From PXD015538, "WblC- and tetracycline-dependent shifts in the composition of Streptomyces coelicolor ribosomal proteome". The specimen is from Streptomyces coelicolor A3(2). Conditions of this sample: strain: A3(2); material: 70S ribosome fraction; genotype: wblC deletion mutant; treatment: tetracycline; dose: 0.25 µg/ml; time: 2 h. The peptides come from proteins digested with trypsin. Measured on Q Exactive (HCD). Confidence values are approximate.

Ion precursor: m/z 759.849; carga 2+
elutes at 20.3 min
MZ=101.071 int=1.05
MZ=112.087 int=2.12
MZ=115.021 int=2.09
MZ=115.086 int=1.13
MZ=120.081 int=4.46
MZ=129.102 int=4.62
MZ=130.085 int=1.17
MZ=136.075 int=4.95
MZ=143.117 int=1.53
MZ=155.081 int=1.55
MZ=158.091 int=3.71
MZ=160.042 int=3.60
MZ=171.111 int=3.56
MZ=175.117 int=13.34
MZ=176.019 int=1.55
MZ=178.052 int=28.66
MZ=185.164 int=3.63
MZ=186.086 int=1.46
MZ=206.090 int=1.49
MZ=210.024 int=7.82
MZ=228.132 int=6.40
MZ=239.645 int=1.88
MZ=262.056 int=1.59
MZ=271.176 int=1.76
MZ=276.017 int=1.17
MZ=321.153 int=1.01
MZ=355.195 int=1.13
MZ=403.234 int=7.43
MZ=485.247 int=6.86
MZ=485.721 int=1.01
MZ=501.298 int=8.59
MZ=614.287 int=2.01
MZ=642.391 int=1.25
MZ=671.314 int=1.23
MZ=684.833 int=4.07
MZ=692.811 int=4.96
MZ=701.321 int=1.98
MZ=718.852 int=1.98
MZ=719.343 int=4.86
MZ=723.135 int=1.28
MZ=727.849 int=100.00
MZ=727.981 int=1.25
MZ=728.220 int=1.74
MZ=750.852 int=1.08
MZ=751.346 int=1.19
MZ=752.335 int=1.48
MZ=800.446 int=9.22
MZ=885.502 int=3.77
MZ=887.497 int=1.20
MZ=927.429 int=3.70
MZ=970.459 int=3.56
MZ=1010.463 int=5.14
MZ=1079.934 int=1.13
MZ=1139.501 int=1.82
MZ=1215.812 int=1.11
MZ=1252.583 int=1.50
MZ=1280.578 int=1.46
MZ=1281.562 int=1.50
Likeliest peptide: LGGAEM[Oxidation]SRSEFYR - secure, 99%
Modifications: oxidation on M6
Intensity explained: 53%
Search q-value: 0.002
Organism: Streptomyces coelicolor
Residues whose order the peaks leave open: L1-G2, A4-R8, F11-Y12
Peak identities: y1 175.12, y3 485.25, y4 614.29, y5 701.32, b2 171.11, b3 228.13, y1-NH3 158.09, y2-NH3 321.15, y7-NH3 927.43, b12-CH4SO 1280.58, a2 143.12, prec-CH4SO++ 727.85, immonium R-NH3 112.09, immonium F 120.08, immonium Y 136.08